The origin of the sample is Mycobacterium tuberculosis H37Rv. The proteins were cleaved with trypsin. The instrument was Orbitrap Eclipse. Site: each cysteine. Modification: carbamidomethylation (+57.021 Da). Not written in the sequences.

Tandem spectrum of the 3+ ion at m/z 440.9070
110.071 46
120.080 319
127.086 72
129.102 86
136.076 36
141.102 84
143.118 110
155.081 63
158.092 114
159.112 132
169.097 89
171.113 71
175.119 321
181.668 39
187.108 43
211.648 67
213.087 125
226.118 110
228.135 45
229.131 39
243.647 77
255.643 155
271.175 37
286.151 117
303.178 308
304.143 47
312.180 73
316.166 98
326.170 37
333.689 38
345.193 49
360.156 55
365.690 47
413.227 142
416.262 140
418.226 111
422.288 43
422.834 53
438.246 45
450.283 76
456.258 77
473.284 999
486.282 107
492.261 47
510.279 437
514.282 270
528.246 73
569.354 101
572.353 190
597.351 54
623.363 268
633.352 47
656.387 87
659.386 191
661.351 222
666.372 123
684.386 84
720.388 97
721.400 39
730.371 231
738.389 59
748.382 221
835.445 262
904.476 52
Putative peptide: LGPAFPDLPTHR, 0.99
Calculated monoisotopic mass: 1319.6986 Da
Precursor mass error: +0.4 ppm
Bond coverage: 8 of 11
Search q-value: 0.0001
From protein: Conserved protein (Rv0822c, I6WZI4)
Protein positions: 62-73
Organism: Mycobacterium tuberculosis
Precursor neutral mass: 1319.699 Da
Residues whose order the peaks leave open: L1-G2, P3-F5
Peak assignments: 110.071: immonium H; 120.080: immonium F; 143.118: a2+; 158.092: y1-NH3+; 171.113: b2+; 175.119: y1+; 226.118: GPA internal; 255.643: y4++; 303.178: y5-H2O++; 312.180: y2+; 316.166: PAF internal; 326.170: PDL internal; 360.156: FPD internal; 413.227: y3+; 418.226: y7++; 510.279: y4+; 528.246: PAFPD internal; 623.363: y5+; 738.389: y6+; 835.445: y7+
Probable second peptide in the scan: M[Oxidation]RPLFSVGLGAR, 3+, precursor 440.58. Ions: 304.143: b2+; 416.262: y4+; 473.284: y5+; 514.282: b4+; 572.353: y6+; 659.386: y7+; 661.351: b5+; 748.382: b6+; 904.476: b8+